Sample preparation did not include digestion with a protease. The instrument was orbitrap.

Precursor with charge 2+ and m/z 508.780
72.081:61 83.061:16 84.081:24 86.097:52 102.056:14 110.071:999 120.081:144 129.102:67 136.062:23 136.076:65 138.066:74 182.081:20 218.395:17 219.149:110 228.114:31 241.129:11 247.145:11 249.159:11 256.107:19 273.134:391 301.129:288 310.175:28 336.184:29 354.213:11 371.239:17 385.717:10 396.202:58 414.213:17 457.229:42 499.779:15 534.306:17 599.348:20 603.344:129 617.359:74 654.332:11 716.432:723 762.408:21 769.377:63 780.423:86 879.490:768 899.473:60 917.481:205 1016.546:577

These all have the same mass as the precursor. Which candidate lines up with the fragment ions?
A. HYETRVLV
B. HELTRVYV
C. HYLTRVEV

C fits best. b and y ions that find a matching peak: 4 for A, 2 for B and 8 for C.

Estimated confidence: 99%
Fragment matches:
V immonium	72.081
L/I immonium	86.097
E immonium	102.056
H immonium	110.071
Y immonium	136.076
a2+	273.134
b2+	301.129
b5++	336.184
int. LTR	371.239
b6++	385.717
b3-H2O+	396.202
b3+	414.213
precursor-H2O++	499.779
int. YLTR	534.306
y5+	603.344
b5-NH3+	654.332
y6+	716.432
y7+	879.490
b7+	899.473
precursor+	1016.546